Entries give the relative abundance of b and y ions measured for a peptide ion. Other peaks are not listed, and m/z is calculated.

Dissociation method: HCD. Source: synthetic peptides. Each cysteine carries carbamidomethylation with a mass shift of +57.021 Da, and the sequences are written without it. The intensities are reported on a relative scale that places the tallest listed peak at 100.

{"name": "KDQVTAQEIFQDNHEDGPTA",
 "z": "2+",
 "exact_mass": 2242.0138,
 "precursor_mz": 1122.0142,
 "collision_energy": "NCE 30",
 "Mz": [191.103,244.129,288.155,345.177,372.188,460.204,471.256,572.304,589.246,643.341,726.305,771.400,827.895,840.348,892.416,900.442,949.929,955.375,978.440,1000.453,1013.526,1077.490,1083.434,1160.595,1230.502,1343.586,1403.680],
 "int": [10,43,21,25,39,10,64,41,14,46,47,39,33,51,55,63,100,48,42,9,87,31,26,31,73,20,12],
 "label": ["y2","b2","y3","y4","b3","y5","b4","b5","y6","b6","y7","b7","b14^2+","y8","b15^2+","b8","b16^2+","y9","b17^2+","y18^2+","b9","b19^2+","y10","b10","y11","y12","b12"]}

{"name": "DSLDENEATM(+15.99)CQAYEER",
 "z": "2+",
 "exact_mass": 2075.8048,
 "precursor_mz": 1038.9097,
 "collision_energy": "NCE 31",
 "Mz": [175.119,203.066,304.162,316.150,431.177,433.204,551.718,560.220,596.267,602.242,637.761,667.305,674.263,759.303,795.363,803.305,874.342,955.394,1102.429,1122.426,1203.477,1274.514,1403.557,1481.552,1517.599,1646.642,1761.669],
 "int": [41,34,78,22,38,89,3,17,92,4,1,85,10,1,39,27,5,100,56,6,85,77,28,2,26,9,6],
 "label": ["y1","b2","y2","b3","b4","y3","y8^2+","b5","y4","y9^2+","y10^2+","y5","b6","y12^2+","y6","b7","b8","y7","y8","b10","y9","y10","y11","b13","y12","y13","y14"]}

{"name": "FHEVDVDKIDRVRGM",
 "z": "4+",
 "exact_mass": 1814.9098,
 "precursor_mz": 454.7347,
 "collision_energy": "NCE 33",
 "Mz": [150.058,245.131,285.135,309.679,314.640,325.524,363.866,367.192,396.889,414.177,423.734,435.231,462.249,468.254,487.782,511.268,537.286,545.295,556.954,594.830,618.350,628.273,652.343,701.877,727.341,766.398,842.368],
 "int": [3,1,40,16,3,4,8,4,27,20,35,6,5,4,68,3,4,100,32,23,3,27,36,14,3,8,1],
 "label": ["y1","y6^3+","b2","y5^2+","b5^2+","y8^3+","y9^3+","y6^2+","y10^3+","b3","y7^2+","y11^3+","y4","y12^3+","y8^2+","y13^3+","b13^3+","y9^2+","y14^3+","y10^2+","y5","b5","y11^2+","y12^2+","b6","y13^2+","b7"]}

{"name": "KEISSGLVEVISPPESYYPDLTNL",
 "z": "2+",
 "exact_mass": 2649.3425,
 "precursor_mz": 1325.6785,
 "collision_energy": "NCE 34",
 "Mz": [132.102,246.145,258.145,347.193,371.229,458.261,460.277,545.293,602.314,672.356,715.398,814.467,826.941,835.420,908.472,943.509,1042.578,1155.662,1242.694,1311.610,1339.747,1408.663,1495.695],
 "int": [1,10,6,9,10,9,4,6,5,100,19,27,1,26,1,25,33,28,28,2,2,18,1],
 "label": ["y1","y2","b2","y3","b3","b4","y4","b5","b6","y6","b7","b8","b16^2+","y7","b17^2+","b9","b10","b11","b12","y11","b13","y12","y13"]}

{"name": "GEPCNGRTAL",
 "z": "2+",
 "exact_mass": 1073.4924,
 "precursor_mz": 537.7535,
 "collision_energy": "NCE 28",
 "Mz": [132.102,187.071,203.139,396.195,444.721,472.206,517.309,631.352,791.383,888.436],
 "int": [2,6,1,1,100,2,2,7,8,19],
 "label": ["y1","b2","y2","y7^2+","y8^2+","b9^2+","y5","y6","y7","y8"]}

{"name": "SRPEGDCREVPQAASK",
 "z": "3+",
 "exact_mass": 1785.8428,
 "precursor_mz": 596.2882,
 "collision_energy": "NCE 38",
 "Mz": [147.113,234.145,244.140,305.182,376.219,470.236,479.712,544.233,573.290,593.767,601.330,642.284,642.294,659.314,706.323,723.836,741.841,772.362,777.360,820.876],
 "int": [42,65,28,19,11,9,5,24,59,79,22,100,100,9,83,6,57,12,40,15],
 "label": ["y1","y2","b2","y3","y4","b4","b8^2+","b9^2+","y10^2+","b10^2+","y6","b6","b11^2+","y12^2+","b12^2+","y13^2+","b13^2+","y14^2+","b14^2+","b15^2+"]}

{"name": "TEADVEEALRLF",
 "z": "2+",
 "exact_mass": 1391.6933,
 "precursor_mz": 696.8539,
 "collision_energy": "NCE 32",
 "Mz": [166.086,231.098,279.170,302.135,417.162,435.271,488.777,516.230,548.355,557.772,619.393,645.273,748.435,774.315,845.352,877.478,976.546,1091.573,1114.537,1162.610,1227.622,1291.653],
 "int": [3,100,6,16,35,20,1,7,16,3,31,2,44,1,1,89,40,39,7,71,1,2],
 "label": ["y1","b2","y2","b3","b4","y3","y8^2+","b5","y4","b10^2+","y5","b6","y6","b7","b8","y7","y8","y9","b10","y10","b11","y11"]}